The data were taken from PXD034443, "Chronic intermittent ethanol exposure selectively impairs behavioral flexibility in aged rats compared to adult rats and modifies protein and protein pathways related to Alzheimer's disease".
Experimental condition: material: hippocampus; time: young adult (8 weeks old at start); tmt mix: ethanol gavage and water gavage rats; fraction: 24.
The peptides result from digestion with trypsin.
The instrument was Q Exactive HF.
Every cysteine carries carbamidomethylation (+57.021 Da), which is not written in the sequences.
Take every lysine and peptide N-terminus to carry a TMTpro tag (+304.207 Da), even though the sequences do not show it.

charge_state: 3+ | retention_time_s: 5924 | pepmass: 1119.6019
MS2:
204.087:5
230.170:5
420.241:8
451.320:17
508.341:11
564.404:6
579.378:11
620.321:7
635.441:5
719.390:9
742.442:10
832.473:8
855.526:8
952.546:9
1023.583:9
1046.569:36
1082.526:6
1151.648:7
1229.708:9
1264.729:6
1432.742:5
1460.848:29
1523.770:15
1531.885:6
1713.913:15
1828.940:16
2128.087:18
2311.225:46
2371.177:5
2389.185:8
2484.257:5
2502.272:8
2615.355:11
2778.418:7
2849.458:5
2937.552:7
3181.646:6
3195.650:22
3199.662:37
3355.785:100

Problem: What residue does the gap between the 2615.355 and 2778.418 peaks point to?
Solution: Observed difference: 163.063. Matching residue: tyrosine (Y). Residue mass: 163.063.

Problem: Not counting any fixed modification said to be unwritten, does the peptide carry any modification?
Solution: No, none.

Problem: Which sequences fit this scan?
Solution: DAEVIVDWRPLDDALDSSSILYAGK
Confidence: 0.99

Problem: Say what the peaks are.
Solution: y1 at 451.32, y2 at 508.34, y3 at 579.38, y4 at 742.44, y5 at 855.53, y9 at 1229.71, y18 at 2311.23, y24 at 2937.55, b1 at 420.24, b3 at 620.32, b4 at 719.39, b5 at 832.47, b7 at 1046.57, b12 at 1713.91, b13 at 1828.94, b16 at 2128.09, b19 at 2389.19, b20 at 2502.27, b21 at 2615.36, b22 at 2778.42, b23 at 2849.46, b19-H2O at 2371.18, b20-H2O at 2484.26

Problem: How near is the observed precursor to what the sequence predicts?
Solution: Computed m/z 1119.6005, giving +1.2 ppm error.

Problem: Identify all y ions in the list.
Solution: y1, y2, y3, y4, y5, y9, y18 and y24.